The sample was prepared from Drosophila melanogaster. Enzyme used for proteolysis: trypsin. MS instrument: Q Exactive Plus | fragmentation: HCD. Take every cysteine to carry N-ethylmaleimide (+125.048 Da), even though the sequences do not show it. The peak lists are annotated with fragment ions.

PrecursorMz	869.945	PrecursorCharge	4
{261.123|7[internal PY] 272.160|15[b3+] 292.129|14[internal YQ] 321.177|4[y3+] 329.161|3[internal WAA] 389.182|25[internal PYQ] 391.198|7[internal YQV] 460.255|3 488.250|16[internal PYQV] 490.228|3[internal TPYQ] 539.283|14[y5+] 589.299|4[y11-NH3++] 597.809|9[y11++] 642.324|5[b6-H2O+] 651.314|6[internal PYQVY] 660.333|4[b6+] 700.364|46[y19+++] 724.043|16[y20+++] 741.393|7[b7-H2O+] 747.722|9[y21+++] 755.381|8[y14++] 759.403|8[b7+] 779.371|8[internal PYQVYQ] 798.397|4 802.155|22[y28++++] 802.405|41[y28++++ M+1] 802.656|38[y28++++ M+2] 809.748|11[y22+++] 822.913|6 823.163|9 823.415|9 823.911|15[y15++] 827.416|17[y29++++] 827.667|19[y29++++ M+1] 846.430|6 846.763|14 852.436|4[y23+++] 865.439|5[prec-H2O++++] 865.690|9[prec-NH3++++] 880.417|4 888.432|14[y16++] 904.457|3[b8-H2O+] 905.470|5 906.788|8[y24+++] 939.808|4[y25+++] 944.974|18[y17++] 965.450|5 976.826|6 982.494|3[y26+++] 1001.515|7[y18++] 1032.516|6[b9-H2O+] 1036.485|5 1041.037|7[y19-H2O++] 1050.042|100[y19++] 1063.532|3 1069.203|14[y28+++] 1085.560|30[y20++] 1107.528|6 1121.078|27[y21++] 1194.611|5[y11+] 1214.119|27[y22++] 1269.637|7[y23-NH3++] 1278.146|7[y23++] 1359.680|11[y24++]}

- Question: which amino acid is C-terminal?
  Lysine, K.

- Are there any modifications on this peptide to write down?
  No, none.

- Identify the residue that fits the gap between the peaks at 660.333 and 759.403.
  Difference 99.070, in line with valine (V) (residue mass 99.068).

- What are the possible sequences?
  VATPYQVYQWAAPILEHTVDAIRAEDAFSSK (very high)